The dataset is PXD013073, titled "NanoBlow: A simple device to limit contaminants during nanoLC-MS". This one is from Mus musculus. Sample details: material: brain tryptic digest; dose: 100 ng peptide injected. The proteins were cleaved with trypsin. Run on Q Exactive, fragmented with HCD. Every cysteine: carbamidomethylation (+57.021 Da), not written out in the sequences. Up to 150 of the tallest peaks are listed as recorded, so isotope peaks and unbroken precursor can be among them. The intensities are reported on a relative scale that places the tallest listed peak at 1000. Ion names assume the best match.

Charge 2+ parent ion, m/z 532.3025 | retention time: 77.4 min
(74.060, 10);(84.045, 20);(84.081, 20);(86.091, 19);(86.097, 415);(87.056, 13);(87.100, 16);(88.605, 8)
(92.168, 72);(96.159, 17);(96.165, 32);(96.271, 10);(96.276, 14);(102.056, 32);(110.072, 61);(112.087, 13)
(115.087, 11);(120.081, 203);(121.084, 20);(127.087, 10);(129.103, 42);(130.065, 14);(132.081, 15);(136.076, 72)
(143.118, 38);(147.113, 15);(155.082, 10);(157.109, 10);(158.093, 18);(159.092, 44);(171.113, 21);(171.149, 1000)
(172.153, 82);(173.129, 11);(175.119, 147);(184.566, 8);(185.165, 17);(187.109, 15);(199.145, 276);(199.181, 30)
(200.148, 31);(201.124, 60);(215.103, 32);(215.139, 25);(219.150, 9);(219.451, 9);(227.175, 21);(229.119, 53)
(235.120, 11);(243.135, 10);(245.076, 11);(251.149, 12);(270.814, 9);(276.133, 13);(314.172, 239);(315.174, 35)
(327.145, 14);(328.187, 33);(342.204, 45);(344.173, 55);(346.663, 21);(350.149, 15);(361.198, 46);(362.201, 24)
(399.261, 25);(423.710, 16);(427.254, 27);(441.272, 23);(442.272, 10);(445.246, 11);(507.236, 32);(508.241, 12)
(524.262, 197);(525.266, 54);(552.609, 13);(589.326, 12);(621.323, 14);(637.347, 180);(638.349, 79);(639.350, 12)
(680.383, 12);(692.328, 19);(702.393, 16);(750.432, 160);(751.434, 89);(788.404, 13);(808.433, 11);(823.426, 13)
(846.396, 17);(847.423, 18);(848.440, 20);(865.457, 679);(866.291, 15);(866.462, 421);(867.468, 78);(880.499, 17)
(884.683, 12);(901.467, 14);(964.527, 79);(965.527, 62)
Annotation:
- imm L/I, 86.097
- imm L/I 13C, 87.100
- imm R-NH3, 112.087
- imm Y, 136.076
- y1-H2O, 157.109
- y1-NH3, 158.093
- imm W, 159.092
- a2, 171.149
- a2 13C, 172.153
- y1, 175.119
- VD-CO internal, 187.109
- b2, 199.145
- LL-CO internal, 199.181
- b2 13C, 200.148
- DL-CO internal, 201.124
- VD internal, 215.103
- LL internal, 227.175
- DL internal, 229.119
- b3, 314.172
- b3 13C, 315.174
- VDL internal, 328.187
- DLL internal, 342.204
- y2-NH3, 344.173
- YW internal, 350.149
- y2, 361.198
- y2 13C, 362.201
- a4, 399.261
- b4, 427.254
- VDLL internal, 441.272
- VDLL internal 13C, 442.272
- y3-NH3, 507.236
- y3-NH3 13C, 508.241
- y3, 524.262
- y3 13C, 525.266
- y4, 637.347
- y4 13C, 638.349
- y4 13C2, 639.350
- y5, 750.432
- y5 13C, 751.434
- y6, 865.457
- y6 13C, 866.462
- y6 13C2, 867.468
- y7, 964.527
- y7 13C, 965.527
Suggested sequence: VVDLLYWR
Estimated probability: 0.99
Elemental formula: C52H78N12O12
Calculated mass: 1062.5862 Da
Explained intensity: 81%
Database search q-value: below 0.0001
Stretches of unproven order: none